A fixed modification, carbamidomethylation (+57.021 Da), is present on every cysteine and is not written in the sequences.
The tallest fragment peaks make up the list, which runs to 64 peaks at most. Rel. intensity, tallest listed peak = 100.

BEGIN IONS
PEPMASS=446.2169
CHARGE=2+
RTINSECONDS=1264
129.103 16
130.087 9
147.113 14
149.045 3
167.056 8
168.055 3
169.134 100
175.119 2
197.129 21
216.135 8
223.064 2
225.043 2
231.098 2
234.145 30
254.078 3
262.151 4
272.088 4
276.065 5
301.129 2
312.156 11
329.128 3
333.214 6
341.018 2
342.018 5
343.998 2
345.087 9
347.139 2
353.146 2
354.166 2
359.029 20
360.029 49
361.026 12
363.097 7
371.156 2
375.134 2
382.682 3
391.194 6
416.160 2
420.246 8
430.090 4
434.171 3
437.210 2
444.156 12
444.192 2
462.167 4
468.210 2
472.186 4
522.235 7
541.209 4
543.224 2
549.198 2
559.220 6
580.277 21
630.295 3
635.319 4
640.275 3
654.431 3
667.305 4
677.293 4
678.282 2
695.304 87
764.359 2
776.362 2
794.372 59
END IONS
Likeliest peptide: PVDCSVSK [0.99]
Modified residues: only the fixed ones; Mass error: +2.8 ppm; Share of listed intensity explained: 71%; Bonds covered: 7 of 7; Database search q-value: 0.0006; Protein's organism: Homo sapiens; Precursor neutral mass: 890.419 Da; Termini: one end was not made by the enzyme; Stretches of unproven order: none
Peak identities:
m/z 129.103: y1-H2O
m/z 130.087: y1-NH3
m/z 147.113: y1
m/z 169.134: a2
m/z 197.129: b2
m/z 216.135: y2-H2O
m/z 234.145: y2
m/z 276.065: int DC
m/z 312.156: b3
m/z 329.128: int CSV-H2O
m/z 333.214: y3
m/z 345.087: int DCS-H2O
m/z 347.139: int CSV
m/z 363.097: int DCS
m/z 375.134: int VDC
m/z 420.246: y4
m/z 434.171: int CSVS
m/z 437.210: prec-H2O(2+)
m/z 444.192: a4
m/z 462.167: int VDCS
m/z 472.186: b4
m/z 541.209: b5-H2O
m/z 559.220: b5
m/z 580.277: y5
m/z 640.275: b6-H2O
m/z 677.293: y6-H2O
m/z 678.282: y6-NH3
m/z 695.304: y6
m/z 776.362: y7-H2O
m/z 794.372: y7

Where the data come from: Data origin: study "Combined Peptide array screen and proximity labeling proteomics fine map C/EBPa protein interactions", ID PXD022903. Origin (species): Homo sapiens. Conditions of this sample: strain: NB4; material: cells; extract: neutravidin pulldown of biotinylated proteins; method: BioID, label-free DDA, Q Exactive HF-X. For digestion, trypsin was used. Fragmentation was carried out by HCD.